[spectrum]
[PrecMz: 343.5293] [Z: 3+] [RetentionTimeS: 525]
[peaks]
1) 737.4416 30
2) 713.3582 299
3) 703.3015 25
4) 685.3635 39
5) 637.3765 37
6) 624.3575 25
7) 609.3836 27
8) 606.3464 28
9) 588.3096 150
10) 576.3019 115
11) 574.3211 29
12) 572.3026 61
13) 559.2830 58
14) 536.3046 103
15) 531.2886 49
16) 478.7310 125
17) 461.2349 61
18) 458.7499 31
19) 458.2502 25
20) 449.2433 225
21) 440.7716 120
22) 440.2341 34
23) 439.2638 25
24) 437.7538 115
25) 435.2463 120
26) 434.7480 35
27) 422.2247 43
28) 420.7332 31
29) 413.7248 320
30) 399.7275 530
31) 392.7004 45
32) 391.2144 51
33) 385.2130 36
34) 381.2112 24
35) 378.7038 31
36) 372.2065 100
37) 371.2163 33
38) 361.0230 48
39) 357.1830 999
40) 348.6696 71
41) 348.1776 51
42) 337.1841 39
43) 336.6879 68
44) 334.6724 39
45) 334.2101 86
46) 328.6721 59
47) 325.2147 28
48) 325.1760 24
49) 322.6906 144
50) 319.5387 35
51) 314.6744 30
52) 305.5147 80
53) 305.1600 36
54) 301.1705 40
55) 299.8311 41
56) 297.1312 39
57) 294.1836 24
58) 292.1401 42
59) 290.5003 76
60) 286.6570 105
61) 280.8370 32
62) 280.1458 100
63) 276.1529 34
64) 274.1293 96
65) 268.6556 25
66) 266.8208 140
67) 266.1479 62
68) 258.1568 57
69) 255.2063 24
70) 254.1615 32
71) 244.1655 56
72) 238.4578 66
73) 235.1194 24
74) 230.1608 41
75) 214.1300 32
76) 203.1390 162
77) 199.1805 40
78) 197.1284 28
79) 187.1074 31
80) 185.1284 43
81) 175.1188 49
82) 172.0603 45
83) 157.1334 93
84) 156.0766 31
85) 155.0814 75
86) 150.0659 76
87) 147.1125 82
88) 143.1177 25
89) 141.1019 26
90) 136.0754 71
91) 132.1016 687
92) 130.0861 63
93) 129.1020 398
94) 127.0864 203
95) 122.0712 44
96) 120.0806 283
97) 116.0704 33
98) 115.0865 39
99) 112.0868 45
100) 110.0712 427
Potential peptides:
1. GPHQRHIAL (99%)
Modifications: none; Matched intensity: 45%; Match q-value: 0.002; From protein: DNA-directed RNA polymerase I subunit RPA43 (POLR1F, Q3B726); Taxon: Homo sapiens
Peaks accounted for: imm H 110.0712, imm R-NH3 112.0868, a2 127.0864, y1 132.1016, b2 155.0814, y2-H2O 185.1284, y2 203.1390, int(PH) 235.1194, b3-H2O 274.1293, b3 292.1401, b6-H2O^2+ 348.1776, b6-NH3^2+ 348.6696, b6^2+ 357.1830, b7^2+ 413.7248, int(HQR) 422.2247, y7^2+ 437.7538, b8-H2O^2+ 440.2341, b8^2+ 449.2433, int(HQRH) 559.2830, b5 576.3019, y5 609.3836, a6 685.3635, b6 713.3582, y6 737.4416

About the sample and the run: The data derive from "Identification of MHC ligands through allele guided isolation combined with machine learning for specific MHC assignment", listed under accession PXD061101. Organism: Homo sapiens. Sample details: strain: LP-1; material: cell line MHC class I immunopeptides; extract: 50% acetonitrile C18 elution. Take into account that no protease digestion was applied to these peptides. The measurements used Q Exactive as the mass spectrometer and HCD for fragmentation.